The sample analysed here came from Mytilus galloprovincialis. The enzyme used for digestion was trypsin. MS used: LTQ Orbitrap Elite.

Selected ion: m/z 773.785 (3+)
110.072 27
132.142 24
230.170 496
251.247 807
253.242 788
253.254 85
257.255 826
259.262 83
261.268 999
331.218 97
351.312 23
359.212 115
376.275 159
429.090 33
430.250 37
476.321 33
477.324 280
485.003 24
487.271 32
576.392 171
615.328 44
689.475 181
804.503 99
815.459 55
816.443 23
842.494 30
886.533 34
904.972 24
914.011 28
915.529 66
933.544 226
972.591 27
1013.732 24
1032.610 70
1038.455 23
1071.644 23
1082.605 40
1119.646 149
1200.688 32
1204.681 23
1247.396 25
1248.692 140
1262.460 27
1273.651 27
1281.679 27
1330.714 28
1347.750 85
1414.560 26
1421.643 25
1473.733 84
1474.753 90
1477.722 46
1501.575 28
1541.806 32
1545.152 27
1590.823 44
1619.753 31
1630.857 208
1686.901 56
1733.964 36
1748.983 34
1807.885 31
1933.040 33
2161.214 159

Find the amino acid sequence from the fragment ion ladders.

A precursor at m/z 773.785 with charge 3+ means a neutral mass of 2318.333 Da.

From the C-terminus, the y series, with water plus one proton (19.018) as its origin:
y1 376.275: +357.257 = K(+229.16)
y2 477.324: +101.049 = T
y3 576.392: +99.068 = V
y4 689.475: +113.083 = L/I
y5 804.503: +115.028 = D
y6 933.544: +129.041 = E
y7 1032.610: +99.066 = V
y8 1119.646: +87.036 = S
y9 1248.692: +129.046 = E
y10 1347.750: +99.058 = V
MH+ - last y ion: 971.59 = a gap, not read here

b series from the N-terminal end, starting value H+ (1.007):
b1 359.212: +358.205 = E with the terminal +229.16
b2 430.250: +71.038 = A
b3 487.271: +57.021 = G
b4 615.328: +128.057 = Q
b5 972.591: +357.263 = K(+229.16)
b6 1071.644: +99.053 = V
b7 1200.688: +129.044 = E
b(n) 1630.857: +430.169 = a gap, not read here

The peptide comes out as (+229.16)-EAGQK(+229.16)VESVEDLVTK(+229.16), calculated mass 2318.330 Da. These steps cannot tell L from I.

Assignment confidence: 99%
Identified fragments: intact tag 230.170, a1 331.218, b1 359.212, y1 376.275, b2 430.250, y2 477.324, b3 487.271, y3 576.392, b4 615.328, y4 689.475, y5 804.503, y6-18 915.529, y6 933.544, b5 972.591, y7 1032.610, b6 1071.644, y8 1119.646, b7 1200.688, y9 1248.692, y10-17 1330.714, y10 1347.750, b11 1630.857